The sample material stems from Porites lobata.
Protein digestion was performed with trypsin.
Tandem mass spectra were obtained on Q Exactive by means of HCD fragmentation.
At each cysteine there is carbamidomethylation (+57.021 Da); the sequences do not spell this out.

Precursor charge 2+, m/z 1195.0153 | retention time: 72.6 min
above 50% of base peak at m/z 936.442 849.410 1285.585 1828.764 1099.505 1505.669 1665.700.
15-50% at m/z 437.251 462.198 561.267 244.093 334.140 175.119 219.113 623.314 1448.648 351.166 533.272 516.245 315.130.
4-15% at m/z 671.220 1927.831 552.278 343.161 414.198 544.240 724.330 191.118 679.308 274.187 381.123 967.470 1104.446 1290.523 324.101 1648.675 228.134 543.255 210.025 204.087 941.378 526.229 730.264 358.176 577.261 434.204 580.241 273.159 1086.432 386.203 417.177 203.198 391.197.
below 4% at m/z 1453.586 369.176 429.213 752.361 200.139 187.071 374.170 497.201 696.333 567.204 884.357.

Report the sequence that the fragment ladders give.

Charge 2+ and m/z 1195.0153 put the neutral mass of the precursor at 2388.016 Da.

y series, reading in from the C-terminus, initial value water plus a proton (19.018):
y1 175.119: +156.101 = R
y2 274.187: +99.068 = V
y3 437.251: +163.064 = Y
y4 552.278: +115.027 = D
y5 623.314: +71.036 = A
y6 752.361: +129.047 = E
y7 849.410: +97.049 = P
y8 936.442: +87.032 = S
y9 1099.505: +163.063 = Y
y10 1285.585: +186.080 = W
y11 1448.648: +163.063 = Y
y12 1505.669: +57.021 = G
y13 1665.700: +160.031 = C(+57.02)
y14 1828.764: +163.064 = Y
y15 1927.831: +99.067 = V
From the last y ion up to MH+: 461.19 = residues not identified by this step

From the N-terminus, the b series, with one proton (1.007) as its origin:
b2 219.113: +218.106 = possibly A + F
b3 334.140: +115.027 = D
b4 462.198: +128.058 = Q
b5 561.267: +99.069 = V
b6 724.330: +163.063 = Y
b7 884.357: +160.027 = C(+57.02)
b8 941.378: +57.021 = G
b9 1104.446: +163.068 = Y
b10 1290.523: +186.077 = W
b11 1453.586: +163.063 = Y

These singly charged ions give only part of the sequence: <218.106>DQVYCGYWYSPEADYVR.

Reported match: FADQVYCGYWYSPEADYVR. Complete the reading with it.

FA weighs 218.106, for the gap of 218.106.
Peptide mass: 2388.016 Da (calculated).

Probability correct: 99%
Peaks accounted for: 175.12 y1 | 187.07 int(AD) | 191.12 a2 | 200.14 int(QV-CO) | 219.11 b2 | 228.13 int(QV) | 244.09 int(DQ) | 274.19 y2 | 315.13 int(ADQ) | 324.10 int(YC) | 334.14 b3 | 343.16 int(DQV) | 381.12 int(YCG) | 391.20 int(QVY) | 414.20 int(ADQV) | 434.20 a4 | 437.25 y3 | 462.20 b4 | 533.27 a5 | 543.26 b5-H2O | 544.24 b5-NH3 | 552.28 y4 | 561.27 b5 | 567.20 int(CGYW) | 623.31 y5 | 696.33 a6 | 724.33 b6 | 752.36 y6 | 849.41 y7 | 884.36 b7 | 936.44 y8 | 941.38 b8 | 1086.43 b9-H2O | 1099.51 y9 | 1104.45 b9 | 1285.59 y10 | 1290.52 b10 | 1448.65 y11 | 1453.59 b11 | 1505.67 y12 | 1648.68 y13-NH3 | 1665.70 y13 | 1828.76 y14 | 1927.83 y15